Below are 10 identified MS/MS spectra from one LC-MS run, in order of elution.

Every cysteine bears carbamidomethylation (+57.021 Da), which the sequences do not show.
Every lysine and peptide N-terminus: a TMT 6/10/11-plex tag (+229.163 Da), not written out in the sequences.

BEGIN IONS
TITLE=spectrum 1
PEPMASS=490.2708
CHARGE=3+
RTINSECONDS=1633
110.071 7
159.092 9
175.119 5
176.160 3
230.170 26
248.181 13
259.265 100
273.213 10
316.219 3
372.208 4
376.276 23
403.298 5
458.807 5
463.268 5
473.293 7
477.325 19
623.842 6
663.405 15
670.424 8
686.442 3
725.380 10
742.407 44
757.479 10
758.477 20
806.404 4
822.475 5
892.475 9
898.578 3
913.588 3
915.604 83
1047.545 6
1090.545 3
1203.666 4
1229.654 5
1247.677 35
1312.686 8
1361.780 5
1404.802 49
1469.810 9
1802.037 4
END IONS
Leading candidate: RTM(+15.99)GDWTK
Match confidence: high, 90%
Lower-ranked matches: none in contention
Explained peaks: 376.276 y1, 477.325 y2, 663.405 y3, 806.404 b5, 742.407 b5-64, 159.092 W immonium, 230.170 intact tag

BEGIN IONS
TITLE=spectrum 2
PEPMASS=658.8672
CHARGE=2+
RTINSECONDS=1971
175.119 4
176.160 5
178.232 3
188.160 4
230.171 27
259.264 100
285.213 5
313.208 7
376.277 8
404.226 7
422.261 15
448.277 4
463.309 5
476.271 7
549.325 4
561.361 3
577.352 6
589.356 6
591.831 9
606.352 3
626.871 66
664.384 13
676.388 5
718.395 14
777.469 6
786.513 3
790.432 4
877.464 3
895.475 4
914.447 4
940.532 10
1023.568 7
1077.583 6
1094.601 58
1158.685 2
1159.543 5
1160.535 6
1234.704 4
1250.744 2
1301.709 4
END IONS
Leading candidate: M(+15.99)YLSNSK
Match confidence: high, 90%
Lower-ranked matches: none in contention
Explained peaks: 376.277 y1, 463.309 y2, 577.352 y3, 664.384 y4, 777.469 y5, 940.532 y6, 476.271 b2-64, 589.356 b3-64, 676.388 b4-64, 790.432 b5-64, 877.464 b6-64, 626.871 prec-64^2+, 230.171 intact tag

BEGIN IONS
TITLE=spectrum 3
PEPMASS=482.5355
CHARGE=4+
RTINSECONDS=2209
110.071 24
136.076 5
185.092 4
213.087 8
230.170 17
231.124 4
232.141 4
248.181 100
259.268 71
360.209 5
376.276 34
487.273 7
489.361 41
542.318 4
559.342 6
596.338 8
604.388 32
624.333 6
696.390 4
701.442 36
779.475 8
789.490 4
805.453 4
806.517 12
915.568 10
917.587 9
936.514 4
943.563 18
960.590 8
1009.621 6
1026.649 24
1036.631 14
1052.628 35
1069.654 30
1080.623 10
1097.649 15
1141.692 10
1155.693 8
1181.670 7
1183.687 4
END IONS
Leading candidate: LGLSTEHIGTAELK
Match confidence: high, 90%
Lower-ranked matches: none in contention
Explained peaks: 376.276 y1, 489.361 y2, 960.590 y7, 1097.649 y8, 701.442 b5, 1080.623 b8, 943.563 y7-17, 1052.628 a8, 110.071 H immonium, 230.170 intact tag

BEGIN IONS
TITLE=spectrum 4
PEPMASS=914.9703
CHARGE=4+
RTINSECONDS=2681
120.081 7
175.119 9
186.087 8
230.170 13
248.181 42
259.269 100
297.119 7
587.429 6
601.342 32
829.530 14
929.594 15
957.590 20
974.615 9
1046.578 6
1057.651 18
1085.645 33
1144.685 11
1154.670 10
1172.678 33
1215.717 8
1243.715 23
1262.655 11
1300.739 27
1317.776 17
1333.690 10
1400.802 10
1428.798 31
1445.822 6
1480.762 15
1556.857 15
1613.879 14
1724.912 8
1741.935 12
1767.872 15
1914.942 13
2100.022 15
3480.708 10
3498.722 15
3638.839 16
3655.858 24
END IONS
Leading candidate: KQNQQSAAGQGQFGTEFASETNAQQVSK
Match confidence: high, 85%
Lower-ranked matches: none in contention
Explained peaks: 587.429 b1, 829.530 b3, 957.590 b4, 1085.645 b5, 1172.678 b6, 1243.715 b7, 1556.857 b11, 1154.670 b6-18, 929.594 a4, 1057.651 a5, 1144.685 a6, 1215.717 a7, 120.081 F immonium, 230.170 intact tag

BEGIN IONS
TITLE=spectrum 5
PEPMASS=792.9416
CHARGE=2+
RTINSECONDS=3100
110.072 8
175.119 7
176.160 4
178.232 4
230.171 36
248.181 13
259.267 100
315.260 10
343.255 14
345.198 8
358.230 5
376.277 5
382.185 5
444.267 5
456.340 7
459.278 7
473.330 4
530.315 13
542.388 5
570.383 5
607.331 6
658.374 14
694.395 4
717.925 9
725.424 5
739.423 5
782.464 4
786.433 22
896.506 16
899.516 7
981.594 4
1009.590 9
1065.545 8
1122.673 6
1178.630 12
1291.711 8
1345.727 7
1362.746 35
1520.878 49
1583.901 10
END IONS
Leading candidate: LLNM(+15.99)ENILHSR
Match confidence: high, 90%
Lower-ranked matches: none in contention
Explained peaks: 175.119 y1, 739.423 y6, 343.255 b1, 456.340 b2, 570.383 b3, 382.185 y3-17, 1065.545 y9-64, 1178.630 y10-64, 782.464 b5-64, 896.506 b6-64, 1009.590 b7-64, 1122.673 b8-64, 315.260 a1, 542.388 a3, 110.072 H immonium, 230.171 intact tag

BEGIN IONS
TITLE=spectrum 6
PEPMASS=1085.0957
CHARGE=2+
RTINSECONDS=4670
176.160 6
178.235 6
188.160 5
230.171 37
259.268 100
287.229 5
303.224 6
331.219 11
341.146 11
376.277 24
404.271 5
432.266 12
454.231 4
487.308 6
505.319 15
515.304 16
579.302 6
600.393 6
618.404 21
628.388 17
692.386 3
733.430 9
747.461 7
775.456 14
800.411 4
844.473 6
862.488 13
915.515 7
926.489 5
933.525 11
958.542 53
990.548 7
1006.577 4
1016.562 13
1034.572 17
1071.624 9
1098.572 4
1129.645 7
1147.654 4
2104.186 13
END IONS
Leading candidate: TTM(+15.99)LFSATLPQDIEK
Match confidence: very high, 99%
Lower-ranked matches: none in contention
Explained peaks: 376.277 y1, 505.319 y2, 618.404 y3, 733.430 y4, 958.542 y6, 1071.624 y7, 331.219 b1, 432.266 b2, 579.302 b3, 692.386 b4, 926.489 b6, 1098.572 b8, 487.308 y2-18, 600.393 y3-18, 515.304 b3-64, 628.388 b4-64, 775.456 b5-64, 862.488 b6-64, 933.525 b7-64, 1034.572 b8-64, 1147.654 b9-64, 303.224 a1, 404.271 a2, 341.146 int. PQD, 454.231 int. LPQD, 230.171 intact tag

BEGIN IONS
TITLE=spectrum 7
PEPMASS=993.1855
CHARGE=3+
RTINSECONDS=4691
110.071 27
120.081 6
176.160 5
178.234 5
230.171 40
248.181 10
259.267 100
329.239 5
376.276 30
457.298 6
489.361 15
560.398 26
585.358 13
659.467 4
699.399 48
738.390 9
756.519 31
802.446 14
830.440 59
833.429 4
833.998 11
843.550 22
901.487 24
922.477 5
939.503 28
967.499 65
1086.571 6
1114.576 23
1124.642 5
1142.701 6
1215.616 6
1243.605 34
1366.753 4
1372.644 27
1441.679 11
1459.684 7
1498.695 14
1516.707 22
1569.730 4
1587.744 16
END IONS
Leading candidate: VGAQNMHFEESGAFTGEISPVALK
Match confidence: very high, 99%
Lower-ranked matches: none in contention
Explained peaks: 376.276 y1, 489.361 y2, 560.398 y3, 659.467 y4, 756.519 y5, 843.550 y6, 1142.701 y9, 329.239 b1, 457.298 b3, 585.358 b4, 699.399 b5, 830.440 b6, 967.499 b7, 1114.576 b8, 1243.605 b9, 1372.644 b10, 1459.684 b11, 1516.707 b12, 1587.744 b13, 1441.679 b11-18, 1498.695 b12-18, 1569.730 b13-18, 802.446 a6, 939.503 a7, 1086.571 a8, 1215.616 a9, 110.071 H immonium, 120.081 F immonium, 230.171 intact tag

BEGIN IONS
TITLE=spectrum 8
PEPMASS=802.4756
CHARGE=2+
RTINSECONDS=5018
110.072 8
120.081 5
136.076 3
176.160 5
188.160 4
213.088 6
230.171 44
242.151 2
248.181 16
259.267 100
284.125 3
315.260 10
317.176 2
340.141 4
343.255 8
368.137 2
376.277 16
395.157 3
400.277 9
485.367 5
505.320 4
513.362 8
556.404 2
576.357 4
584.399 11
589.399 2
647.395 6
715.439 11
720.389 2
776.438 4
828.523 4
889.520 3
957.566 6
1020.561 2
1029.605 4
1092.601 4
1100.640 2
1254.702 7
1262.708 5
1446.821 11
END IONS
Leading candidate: IGLAMIEAAEK
Match confidence: very high, 99%
Lower-ranked matches: none in contention
Explained peaks: 376.277 y1, 505.320 y2, 576.357 y3, 647.395 y4, 776.438 y5, 889.520 y6, 1020.561 y7, 343.255 b1, 400.277 b2, 513.362 b3, 584.399 b4, 715.439 b5, 828.523 b6, 957.566 b7, 315.260 a1, 485.367 a3, 556.404 a4, 242.151 int. GLA, 230.171 intact tag

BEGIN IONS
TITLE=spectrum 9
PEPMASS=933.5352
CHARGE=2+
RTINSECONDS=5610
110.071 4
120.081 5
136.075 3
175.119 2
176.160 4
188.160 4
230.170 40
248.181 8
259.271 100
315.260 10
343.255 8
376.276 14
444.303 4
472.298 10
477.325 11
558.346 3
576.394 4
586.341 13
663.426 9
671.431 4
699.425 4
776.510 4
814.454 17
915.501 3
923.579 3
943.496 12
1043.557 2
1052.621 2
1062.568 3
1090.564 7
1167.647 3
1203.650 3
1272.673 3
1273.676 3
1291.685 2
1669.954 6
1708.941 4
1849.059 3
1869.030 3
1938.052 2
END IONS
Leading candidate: LENIDEFLSVTK
Match confidence: very high, 99%
Lower-ranked matches: none in contention
Explained peaks: 376.276 y1, 477.325 y2, 576.394 y3, 663.426 y4, 776.510 y5, 923.579 y6, 1052.621 y7, 1167.647 y8, 343.255 b1, 472.298 b2, 586.341 b3, 699.425 b4, 814.454 b5, 943.496 b6, 1090.564 b7, 1203.650 b8, 1272.673 b9-18, 315.260 a1, 444.303 a2, 558.346 a3, 671.431 a4, 915.501 a6, 1062.568 a7, 120.081 F immonium, 230.170 intact tag, 1273.676 b9-18 13C

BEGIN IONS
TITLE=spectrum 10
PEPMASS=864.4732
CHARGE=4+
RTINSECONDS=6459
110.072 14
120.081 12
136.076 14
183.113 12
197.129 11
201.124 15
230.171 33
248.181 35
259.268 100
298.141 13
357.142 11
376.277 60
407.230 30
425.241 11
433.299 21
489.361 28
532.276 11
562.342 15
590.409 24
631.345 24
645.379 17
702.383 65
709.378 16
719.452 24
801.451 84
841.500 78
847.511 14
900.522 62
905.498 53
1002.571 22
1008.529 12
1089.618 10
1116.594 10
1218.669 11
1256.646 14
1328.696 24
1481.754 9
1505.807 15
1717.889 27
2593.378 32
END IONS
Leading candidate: GNMVAVVTDGTAVLGLGNIGPEAALPVM(+15.99)EGK
Match confidence: high, 90%
Lower-ranked matches: none in contention
Explained peaks: 376.277 y1, 433.299 y2, 562.342 y3, 709.378 y4, 905.498 y6, 1089.618 y8, 532.276 b3, 631.345 b4, 702.383 b5, 801.451 b6, 900.522 b7, 1116.594 b9, 645.379 y4-64, 841.500 y6-64, 1256.646 b11-18, 183.113 int. VT-18, 197.129 int. PV, 201.124 int. VT, 298.141 int. PEA, 230.171 intact tag

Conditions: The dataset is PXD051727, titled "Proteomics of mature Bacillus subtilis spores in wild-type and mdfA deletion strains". Sample origin: Bacillus subtilis PY79. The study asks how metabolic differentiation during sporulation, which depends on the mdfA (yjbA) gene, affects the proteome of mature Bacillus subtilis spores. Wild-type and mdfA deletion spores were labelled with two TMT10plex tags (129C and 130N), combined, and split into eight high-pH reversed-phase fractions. Experimental condition: strain: PY79; material: mature spores; extract: high pH reversed-phase peptide fraction; fraction: 5. Digestion: trypsin. Instrument | Orbitrap Fusion.